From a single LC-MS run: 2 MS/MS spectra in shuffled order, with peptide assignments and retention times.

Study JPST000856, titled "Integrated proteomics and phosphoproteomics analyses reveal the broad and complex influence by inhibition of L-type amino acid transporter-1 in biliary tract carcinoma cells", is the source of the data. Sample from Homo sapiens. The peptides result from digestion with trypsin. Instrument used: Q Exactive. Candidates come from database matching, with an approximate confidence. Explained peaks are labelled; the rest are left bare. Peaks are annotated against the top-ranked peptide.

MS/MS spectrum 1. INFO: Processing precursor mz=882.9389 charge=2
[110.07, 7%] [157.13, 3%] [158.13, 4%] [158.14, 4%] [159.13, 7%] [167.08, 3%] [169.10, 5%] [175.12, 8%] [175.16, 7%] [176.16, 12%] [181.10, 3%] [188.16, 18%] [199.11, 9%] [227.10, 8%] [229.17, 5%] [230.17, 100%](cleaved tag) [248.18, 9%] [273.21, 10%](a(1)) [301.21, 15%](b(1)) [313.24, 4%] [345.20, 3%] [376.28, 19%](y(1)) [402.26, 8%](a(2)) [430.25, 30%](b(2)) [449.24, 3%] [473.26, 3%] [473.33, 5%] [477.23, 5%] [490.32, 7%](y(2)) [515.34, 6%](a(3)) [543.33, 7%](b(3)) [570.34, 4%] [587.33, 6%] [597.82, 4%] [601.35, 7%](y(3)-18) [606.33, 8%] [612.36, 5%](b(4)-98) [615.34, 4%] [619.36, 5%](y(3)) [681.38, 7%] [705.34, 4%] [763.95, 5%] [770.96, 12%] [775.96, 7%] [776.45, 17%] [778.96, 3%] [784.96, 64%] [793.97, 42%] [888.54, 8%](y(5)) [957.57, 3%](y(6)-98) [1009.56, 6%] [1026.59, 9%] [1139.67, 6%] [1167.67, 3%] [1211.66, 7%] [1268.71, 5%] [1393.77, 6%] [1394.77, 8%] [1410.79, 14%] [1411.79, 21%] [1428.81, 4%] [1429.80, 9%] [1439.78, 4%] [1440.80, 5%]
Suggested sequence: [TMT6plex]-AEIS[Phospho]S[Phospho]IRENK[TMT6plex], probability 0.99
Eluted at 55.3 min

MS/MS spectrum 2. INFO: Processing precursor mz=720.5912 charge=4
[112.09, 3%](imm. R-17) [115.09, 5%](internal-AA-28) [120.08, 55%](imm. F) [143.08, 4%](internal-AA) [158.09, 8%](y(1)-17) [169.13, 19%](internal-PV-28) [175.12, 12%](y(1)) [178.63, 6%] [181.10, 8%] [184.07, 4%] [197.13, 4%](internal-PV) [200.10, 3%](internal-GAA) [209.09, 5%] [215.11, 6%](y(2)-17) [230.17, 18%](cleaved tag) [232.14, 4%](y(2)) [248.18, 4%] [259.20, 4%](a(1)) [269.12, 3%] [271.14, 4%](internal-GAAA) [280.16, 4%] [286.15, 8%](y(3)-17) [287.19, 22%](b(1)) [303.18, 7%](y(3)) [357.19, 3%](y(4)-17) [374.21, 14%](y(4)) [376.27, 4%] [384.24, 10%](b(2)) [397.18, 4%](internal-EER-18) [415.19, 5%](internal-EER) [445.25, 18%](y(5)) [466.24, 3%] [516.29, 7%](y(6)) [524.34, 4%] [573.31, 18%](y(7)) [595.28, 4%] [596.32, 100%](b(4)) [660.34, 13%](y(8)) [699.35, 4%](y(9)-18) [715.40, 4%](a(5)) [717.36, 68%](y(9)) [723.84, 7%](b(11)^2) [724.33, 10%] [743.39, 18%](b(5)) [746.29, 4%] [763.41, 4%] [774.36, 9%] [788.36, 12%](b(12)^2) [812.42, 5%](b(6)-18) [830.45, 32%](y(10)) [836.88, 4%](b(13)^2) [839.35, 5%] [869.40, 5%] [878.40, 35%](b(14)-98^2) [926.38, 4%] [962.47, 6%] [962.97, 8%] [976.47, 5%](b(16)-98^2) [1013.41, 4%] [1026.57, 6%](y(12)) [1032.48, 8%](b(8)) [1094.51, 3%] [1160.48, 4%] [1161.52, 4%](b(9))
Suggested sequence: [TMT6plex]-GPPDFSSDEEREPT[Phospho]PVLGSGAAAAGR, probability 0.99
Eluted at 63.1 min